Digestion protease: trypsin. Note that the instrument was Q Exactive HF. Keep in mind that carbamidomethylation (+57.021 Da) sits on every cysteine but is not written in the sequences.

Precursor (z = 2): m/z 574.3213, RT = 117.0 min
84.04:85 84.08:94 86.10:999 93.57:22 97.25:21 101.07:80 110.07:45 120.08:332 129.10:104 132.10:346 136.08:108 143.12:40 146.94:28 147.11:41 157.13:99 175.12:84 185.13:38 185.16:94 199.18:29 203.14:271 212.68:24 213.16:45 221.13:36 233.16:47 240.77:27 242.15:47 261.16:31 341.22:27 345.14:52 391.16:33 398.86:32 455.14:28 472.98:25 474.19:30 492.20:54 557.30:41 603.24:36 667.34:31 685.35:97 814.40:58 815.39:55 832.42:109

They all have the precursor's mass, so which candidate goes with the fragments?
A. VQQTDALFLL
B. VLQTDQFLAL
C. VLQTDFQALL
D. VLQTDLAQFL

The answer is B.

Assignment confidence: 99%
Matched peaks: y1+ = 132.10; y2+ = 203.14; b2+ = 213.16; b3+ = 341.22; b5+ = 557.30; b6+ = 685.35; b7+ = 832.42; y2-H2O+ = 185.13; b6-H2O+ = 667.34; b7-H2O+ = 814.40; b7-NH3+ = 815.39; a2+ = 185.16; internal FL-CO = 233.16; internal LQ = 242.15; internal FL = 261.16; internal QTD = 345.14; internal DQF = 391.16; Imm-Q-NH3 = 84.04; Imm-L/I = 86.10; Imm-Q = 101.07; Imm-F = 120.08